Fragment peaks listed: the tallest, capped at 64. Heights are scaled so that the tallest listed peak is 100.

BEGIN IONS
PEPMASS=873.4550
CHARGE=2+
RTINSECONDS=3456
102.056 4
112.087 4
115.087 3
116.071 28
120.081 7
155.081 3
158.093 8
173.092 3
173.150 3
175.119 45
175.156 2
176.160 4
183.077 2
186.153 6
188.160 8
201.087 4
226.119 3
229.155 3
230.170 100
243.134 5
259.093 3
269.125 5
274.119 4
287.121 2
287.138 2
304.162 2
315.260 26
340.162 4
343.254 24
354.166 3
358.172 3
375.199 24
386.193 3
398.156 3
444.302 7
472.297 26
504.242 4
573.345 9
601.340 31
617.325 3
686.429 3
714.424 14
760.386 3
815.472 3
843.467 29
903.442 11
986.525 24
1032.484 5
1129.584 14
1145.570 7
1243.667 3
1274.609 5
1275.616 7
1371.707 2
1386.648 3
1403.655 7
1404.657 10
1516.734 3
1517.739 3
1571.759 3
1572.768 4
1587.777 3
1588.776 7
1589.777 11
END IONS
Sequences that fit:
1. [TMT6plex]-IEELEE[Methyl]E[Methyl]IEAER	about even, 45%
2. [TMT6plex]-IEELEE[Methyl]E[Methyl]LEAER	about even, 45%
Neutral mass: 1744.895 Da
Annotation (top candidate):
175.119 → y1
304.162 → y2
375.199 → y3
504.242 → y4
617.325 → y5
760.386 → y6
903.442 → y7
1032.484 → y8
1145.570 → y9
1274.609 → y10
1403.655 → y11
343.254 → b1
472.297 → b2
601.340 → b3
714.424 → b4
843.467 → b5
986.525 → b6
1129.584 → b7
1371.707 → b9
158.093 → y1-NH3
287.138 → y2-NH3
358.172 → y3-NH3
315.260 → a1
444.302 → a2
573.345 → a3
686.429 → a4
815.472 → a5
173.092 → internal EA-CO
183.077 → internal EA-H2O
201.087 → internal EA
243.134 → internal EL
259.093 → internal EE
287.121 → internal E[Methyl]E[Methyl]
386.193 → internal LEE[Methyl]
102.056 → imm E
112.087 → imm R-NH3
230.170 → tag ion
1275.616 → y10 13C
1404.657 → y11 13C

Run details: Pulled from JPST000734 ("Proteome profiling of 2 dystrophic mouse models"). The material is from Mus musculus. Conditions of this sample: strain: C57BL/6 background; material: tibialis anterior muscle; health: mixed: healthy and Duchenne muscular dystrophy models; multiplexed genotypes: wild type, mdx, mdx52 (3 mice each); fraction: IEF fraction 17. For digestion, trypsin was used. Which instrument and fragmentation? Q Exactive and HCD.